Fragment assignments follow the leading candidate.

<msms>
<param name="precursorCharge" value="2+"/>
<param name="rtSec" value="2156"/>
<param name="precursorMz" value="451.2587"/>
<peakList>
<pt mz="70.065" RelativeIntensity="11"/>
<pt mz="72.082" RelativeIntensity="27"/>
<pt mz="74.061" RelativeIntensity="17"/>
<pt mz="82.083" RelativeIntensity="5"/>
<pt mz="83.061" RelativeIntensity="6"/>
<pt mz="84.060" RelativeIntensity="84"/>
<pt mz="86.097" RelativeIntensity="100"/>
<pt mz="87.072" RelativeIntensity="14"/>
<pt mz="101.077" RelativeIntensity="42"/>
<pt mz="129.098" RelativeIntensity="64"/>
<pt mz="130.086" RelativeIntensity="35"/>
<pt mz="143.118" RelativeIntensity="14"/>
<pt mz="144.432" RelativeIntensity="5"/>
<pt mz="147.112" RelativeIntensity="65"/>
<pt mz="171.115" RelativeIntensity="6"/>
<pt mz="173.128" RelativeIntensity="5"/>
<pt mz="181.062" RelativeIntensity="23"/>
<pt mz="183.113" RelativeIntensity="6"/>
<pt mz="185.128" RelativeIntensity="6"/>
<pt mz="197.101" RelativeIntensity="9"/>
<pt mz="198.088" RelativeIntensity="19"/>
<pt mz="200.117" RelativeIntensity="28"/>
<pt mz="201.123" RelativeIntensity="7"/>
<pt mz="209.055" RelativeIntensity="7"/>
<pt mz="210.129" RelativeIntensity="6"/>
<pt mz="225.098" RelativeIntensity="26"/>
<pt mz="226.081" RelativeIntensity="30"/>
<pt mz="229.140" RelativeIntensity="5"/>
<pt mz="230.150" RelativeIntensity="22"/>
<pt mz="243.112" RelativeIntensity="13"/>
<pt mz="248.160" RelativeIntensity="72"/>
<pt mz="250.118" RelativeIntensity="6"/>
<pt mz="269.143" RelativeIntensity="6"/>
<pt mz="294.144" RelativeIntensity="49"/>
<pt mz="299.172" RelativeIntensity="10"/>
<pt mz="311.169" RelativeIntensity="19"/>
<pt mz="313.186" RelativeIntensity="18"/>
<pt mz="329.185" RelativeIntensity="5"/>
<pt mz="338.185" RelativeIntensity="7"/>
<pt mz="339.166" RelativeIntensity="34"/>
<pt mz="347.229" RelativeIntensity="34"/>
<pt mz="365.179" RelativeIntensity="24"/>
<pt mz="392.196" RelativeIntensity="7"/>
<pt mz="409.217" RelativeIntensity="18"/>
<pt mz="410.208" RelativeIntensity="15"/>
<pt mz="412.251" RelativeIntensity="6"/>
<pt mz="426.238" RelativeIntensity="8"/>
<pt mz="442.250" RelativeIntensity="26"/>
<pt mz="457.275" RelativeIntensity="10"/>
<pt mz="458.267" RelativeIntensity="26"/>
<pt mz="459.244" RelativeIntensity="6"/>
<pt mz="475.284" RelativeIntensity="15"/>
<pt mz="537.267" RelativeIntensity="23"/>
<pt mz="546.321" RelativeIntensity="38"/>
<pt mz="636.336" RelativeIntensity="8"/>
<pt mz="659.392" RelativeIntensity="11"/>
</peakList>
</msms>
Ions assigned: y1 at 147.112, y2 at 248.160, y3 at 347.229, y4 at 475.284, y5 at 546.321, b2 at 243.112, y1-17 at 130.086, y2-18 at 230.150, y4-18 at 457.275, y4-17 at 458.267, y4-18^2+ at 229.140, b2-18 at 225.098, b2-17 at 226.081, b3-18 at 338.185, b3-17 at 339.166, b4-18 at 409.217, b4-17 at 410.208, b5-18 at 537.267, b6-18 at 636.336, p-18^2+ at 442.250, VT-28 internal at 173.128, VT-18 internal at 183.113, LA internal at 185.128, VT internal at 201.123, NLA internal at 299.172, LAQ internal at 313.186, LAQV internal at 412.251, Imm-V at 72.082, Imm-T at 74.061, Imm-L/I at 86.097
Peptide call: QNLAQVTK
Confidence in the match: 99%
Close rivals: none
Modifications: none
Elemental formula: C38H68N12O13
Calculated mass: 900.5029 Da
Error: -0.0 ppm
Explained intensity: 60%
Cleavages seen: 6 of 7
Species: Streptococcus pneumoniae
Observed mass: 900.503 Da

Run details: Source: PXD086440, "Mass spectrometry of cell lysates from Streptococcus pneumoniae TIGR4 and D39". The study's record names Streptococcus pneumoniae TIGR4 and Streptococcus pneumoniae D39. The sample: strain: TIGR4; genotype: wild type; material: cell lysate; extract: size-exclusion fractions 4-5, >10 kDa, SDS-PAGE band. Digestion enzyme: trypsin. What were the spectra measured on? Q Exactive HF.